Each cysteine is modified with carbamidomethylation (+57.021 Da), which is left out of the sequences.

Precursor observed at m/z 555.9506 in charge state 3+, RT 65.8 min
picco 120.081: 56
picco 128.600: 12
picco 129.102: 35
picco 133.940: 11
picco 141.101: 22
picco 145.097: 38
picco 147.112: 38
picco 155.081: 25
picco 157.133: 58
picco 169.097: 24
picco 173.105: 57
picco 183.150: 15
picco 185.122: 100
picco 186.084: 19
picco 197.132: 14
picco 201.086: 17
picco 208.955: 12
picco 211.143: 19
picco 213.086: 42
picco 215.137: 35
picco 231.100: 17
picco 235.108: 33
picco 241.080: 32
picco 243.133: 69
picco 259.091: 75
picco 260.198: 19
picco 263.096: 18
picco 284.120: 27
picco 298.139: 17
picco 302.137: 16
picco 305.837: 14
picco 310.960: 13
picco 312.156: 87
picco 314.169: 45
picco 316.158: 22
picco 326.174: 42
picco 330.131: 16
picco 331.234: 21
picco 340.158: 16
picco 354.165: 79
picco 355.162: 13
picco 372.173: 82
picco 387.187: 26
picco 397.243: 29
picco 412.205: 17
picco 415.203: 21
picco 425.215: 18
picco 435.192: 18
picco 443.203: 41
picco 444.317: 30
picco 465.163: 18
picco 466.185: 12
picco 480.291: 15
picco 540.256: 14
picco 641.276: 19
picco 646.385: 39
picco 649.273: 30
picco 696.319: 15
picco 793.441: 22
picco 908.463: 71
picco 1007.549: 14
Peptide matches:
1) ATEAGQTVDFSDLAIK (confidence 99%)
PTMs: none; Calculated mass: 1664.8257 Da; Error: +2.5 ppm; Matched intensity: 28%; Species: Streptococcus pneumoniae; Stretches of unproven order: A1-E3, A4-T7, S11-D12
Annotation:
120.081  Imm-F
129.102  y1-18
145.097  a2
147.112  y1
155.081  b2-18
260.198  y2
284.120  b3-18
302.137  b3
331.234  y3
355.162  b4-18
387.187  SDLA internal
444.317  y4
465.163  DFSD internal
641.276  b7-18
646.385  y6
793.441  y7
908.463  y8
1007.549  y9

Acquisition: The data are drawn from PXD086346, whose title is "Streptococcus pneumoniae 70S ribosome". The specimen is from Streptococcus pneumoniae TIGR4. Recorded for this sample: strain: TIGR4; material: purified 70S ribosome; genotype: wild type; extract: in-gel trypsin digest, three gel slices. Digested with trypsin. Measured on Q Exactive HF.